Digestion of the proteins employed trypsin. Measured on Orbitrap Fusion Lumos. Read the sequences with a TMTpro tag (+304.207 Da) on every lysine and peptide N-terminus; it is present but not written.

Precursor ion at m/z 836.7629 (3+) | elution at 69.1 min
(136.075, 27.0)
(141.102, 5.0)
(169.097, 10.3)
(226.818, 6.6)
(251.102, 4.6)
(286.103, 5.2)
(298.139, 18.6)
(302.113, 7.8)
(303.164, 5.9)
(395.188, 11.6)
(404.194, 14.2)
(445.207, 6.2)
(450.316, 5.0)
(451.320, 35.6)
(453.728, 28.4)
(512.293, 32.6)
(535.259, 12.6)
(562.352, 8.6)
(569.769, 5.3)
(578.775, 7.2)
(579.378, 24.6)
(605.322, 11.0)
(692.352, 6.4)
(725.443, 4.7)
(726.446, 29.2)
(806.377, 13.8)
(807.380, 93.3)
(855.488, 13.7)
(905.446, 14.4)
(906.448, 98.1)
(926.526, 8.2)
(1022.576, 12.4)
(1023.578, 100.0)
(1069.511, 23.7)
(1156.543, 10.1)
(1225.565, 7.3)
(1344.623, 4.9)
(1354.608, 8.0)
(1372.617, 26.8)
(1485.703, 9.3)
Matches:
  GNESDVYSSEIPAEFQK (99%)
Precursor error: -0.3 ppm; Share of listed intensity explained: 80%; Cleavages seen: 13 of 16; Precursor neutral mass: 2507.267 Da
Peak identities:
(136.075, 27.0) (Y immonium)
(141.102, 5.0) (internal-PA-28)
(169.097, 10.3) (internal-PA)
(226.818, 6.6) (n/a)
(251.102, 4.6) (internal-YS)
(286.103, 5.2) (n/a)
(298.139, 18.6) (internal-PAE)
(302.113, 7.8) (n/a)
(303.164, 5.9) (n/a)
(395.188, 11.6) (n/a)
(404.194, 14.2) (n/a)
(445.207, 6.2) (internal-PAEF)
(450.316, 5.0) (n/a)
(451.320, 35.6) (y1)
(453.728, 28.4) (n/a)
(512.293, 32.6) (y6^2+)
(535.259, 12.6) (n/a)
(562.352, 8.6) (y2-17)
(569.769, 5.3) (n/a)
(578.775, 7.2) (n/a)
(579.378, 24.6) (y2)
(605.322, 11.0) (b3)
(692.352, 6.4) (b4)
(725.443, 4.7) (n/a)
(726.446, 29.2) (y3)
(806.377, 13.8) (n/a)
(807.380, 93.3) (b5)
(855.488, 13.7) (y4)
(905.446, 14.4) (n/a)
(906.448, 98.1) (b6)
(926.526, 8.2) (y5)
(1022.576, 12.4) (n/a)
(1023.578, 100.0) (y6)
(1069.511, 23.7) (b7)
(1156.543, 10.1) (b8)
(1225.565, 7.3) (b9-18)
(1344.623, 4.9) (a10)
(1354.608, 8.0) (b10-18)
(1372.617, 26.8) (b10)
(1485.703, 9.3) (b11)